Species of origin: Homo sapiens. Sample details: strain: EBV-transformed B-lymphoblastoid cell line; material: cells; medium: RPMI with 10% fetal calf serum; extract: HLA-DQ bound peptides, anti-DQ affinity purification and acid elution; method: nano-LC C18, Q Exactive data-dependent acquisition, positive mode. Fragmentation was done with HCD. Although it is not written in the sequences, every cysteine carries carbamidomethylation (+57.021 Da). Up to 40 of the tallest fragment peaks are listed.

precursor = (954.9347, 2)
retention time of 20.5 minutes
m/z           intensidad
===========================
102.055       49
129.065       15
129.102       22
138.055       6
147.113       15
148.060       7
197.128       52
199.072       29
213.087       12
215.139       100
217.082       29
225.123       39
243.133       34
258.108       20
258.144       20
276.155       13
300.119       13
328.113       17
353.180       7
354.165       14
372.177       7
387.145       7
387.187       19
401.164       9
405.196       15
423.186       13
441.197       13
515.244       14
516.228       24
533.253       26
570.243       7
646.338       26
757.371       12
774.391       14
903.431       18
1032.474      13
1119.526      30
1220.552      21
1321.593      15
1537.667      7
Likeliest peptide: EIESETTSEEQIQEEK (confidence 0.99)
Molecular formula: C77H125N19O37
Calculated monoisotopic mass: 1907.8484 Da
Precursor mass error: +3.4 ppm
Matched intensity: 81%
Protein: Versican core protein (VCAN, P13611)
Location: 2109-2124
Protein's organism: Homo sapiens
Measured neutral mass: 1907.855 Da
Residues whose order the peaks leave open: E1-I2, S4-E5
Peak annotations: a2 215.139, a1 102.055, b2-H2O 225.123, b2 243.133, y9 1119.526, int ES-H2O 199.072, int ES 217.082, y5 646.338, y4 533.253, y4-NH3 516.228, y1-H2O 129.102, y10 1220.552, int EQ 258.108, y2-H2O 258.144, y3-H2O 387.187, y7 903.431, y3 405.196, y1 147.113, y11 1321.593, b3-H2O 354.165, y4-H2O 515.244, y6 774.391, b4-H2O 441.197, y8 1032.474, y2 276.155, y6-NH3 757.371, b3 372.177, b5-H2O 570.243, y13 1537.667